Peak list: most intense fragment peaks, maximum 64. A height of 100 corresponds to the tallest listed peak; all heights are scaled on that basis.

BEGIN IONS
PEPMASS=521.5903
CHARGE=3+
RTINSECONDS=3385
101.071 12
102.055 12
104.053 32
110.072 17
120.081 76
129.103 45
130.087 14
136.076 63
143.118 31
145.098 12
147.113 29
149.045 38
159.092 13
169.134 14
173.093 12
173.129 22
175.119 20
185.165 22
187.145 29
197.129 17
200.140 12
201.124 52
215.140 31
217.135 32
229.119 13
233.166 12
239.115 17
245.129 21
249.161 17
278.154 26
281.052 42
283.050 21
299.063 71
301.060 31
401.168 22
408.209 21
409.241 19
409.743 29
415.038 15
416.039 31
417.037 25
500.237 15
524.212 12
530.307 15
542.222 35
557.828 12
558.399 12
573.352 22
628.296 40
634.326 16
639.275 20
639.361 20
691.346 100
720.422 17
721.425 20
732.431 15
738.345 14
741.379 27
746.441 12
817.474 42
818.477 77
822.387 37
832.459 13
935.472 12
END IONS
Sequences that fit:
1. VGDEVQIMGLGADMK (prob. 0.99)
Mods: none; Formula: C65H111N17O23S2; Mass error: +0.7 ppm; Intensity explained: 26%; Bonds covered: 8 of 14; Observed mass: 1561.749 Da; Order not fixed by the main ion series: V1-E4, L10-D13
Peaks accounted for: 101.071 -> imm(Q), 102.055 -> imm(E), 104.053 -> imm(M), 129.103 -> a2, 130.087 -> y1-NH3, 147.113 -> y1, 278.154 -> y2, 401.168 -> b4, 500.237 -> b5, 628.296 -> b6, 634.326 -> y6, 691.346 -> y7, 741.379 -> b7, 822.387 -> y8, 935.472 -> y9

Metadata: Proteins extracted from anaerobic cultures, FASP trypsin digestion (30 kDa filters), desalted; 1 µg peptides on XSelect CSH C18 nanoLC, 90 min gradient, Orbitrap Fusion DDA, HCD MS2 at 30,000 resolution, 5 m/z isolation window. Experimental condition: organism: mouse cecal microbiota; treatment: 100% U-13C glucose labelling; medium: deoxygenated M9 medium with 0.3 g/L sodium thioglycolate; setting: anaerobic incubation. Enzyme used for proteolysis: trypsin. The fragmentation method was HCD, and the measurements were made on Orbitrap Fusion Lumos.